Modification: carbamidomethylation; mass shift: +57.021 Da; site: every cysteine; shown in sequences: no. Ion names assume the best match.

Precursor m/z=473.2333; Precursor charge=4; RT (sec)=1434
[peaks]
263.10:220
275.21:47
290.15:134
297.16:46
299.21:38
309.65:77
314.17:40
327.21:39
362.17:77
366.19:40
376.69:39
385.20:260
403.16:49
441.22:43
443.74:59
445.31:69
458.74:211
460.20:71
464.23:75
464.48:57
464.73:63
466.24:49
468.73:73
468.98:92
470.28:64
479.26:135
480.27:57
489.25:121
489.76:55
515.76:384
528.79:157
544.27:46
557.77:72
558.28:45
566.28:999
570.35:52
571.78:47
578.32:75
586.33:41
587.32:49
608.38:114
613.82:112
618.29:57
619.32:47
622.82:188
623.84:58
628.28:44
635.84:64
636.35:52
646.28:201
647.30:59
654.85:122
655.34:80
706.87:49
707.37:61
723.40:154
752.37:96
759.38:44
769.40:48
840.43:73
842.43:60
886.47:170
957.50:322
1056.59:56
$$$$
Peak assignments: y(2) +DR 290.15 | y(6) 769.40 | y(6)++ 385.20 | y(7)++ +F 458.74 | y(8)++ +N 515.76 | y(9)++ +T 566.28 | y(10)++ +L 622.82 | b(4) 460.20 | b(5) +W 646.28 | y(6)-NH3 752.37 | y(6)-NH3++ 376.69 | y(9)-NH3++ 557.77 | y(10)-H2O++ 613.82 | precursor-H2O++++ 468.73 | int(SEW) 403.16 | precursor-H2O++++ M+1 468.98
Candidate peptides:
1. DKSEWLTNFPRPEDR (0.99)
Formula: C83H124N24O27
Precursor mass error: -1.4 ppm
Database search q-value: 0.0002
From protein: DUF262 domain-containing protein (MXAN_0599, Q1DEQ6)
Location: 469-483
Species: Myxococcus xanthus
Measured neutral mass: 1888.904 Da
Order not shown by the fragments: D1-E4, P10-E13, D14-R15
Apparently also in the isolation window: FDVVAYDYGLKK/3 at m/z 473.25, with b(2) 263.10 | y(2) 275.21 | b(3) 362.17 | y(4) 445.31 | y(5) 608.38 | y(6) 723.40 | y(7) 886.47 | y(8) 957.50

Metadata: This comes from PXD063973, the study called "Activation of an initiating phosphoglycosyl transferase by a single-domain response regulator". Species sampled: Myxococcus xanthus DK 1622. Proteins were proteolysed with trypsin. Instrument used: Orbitrap Exploris 480. Fragmentation used: HCD.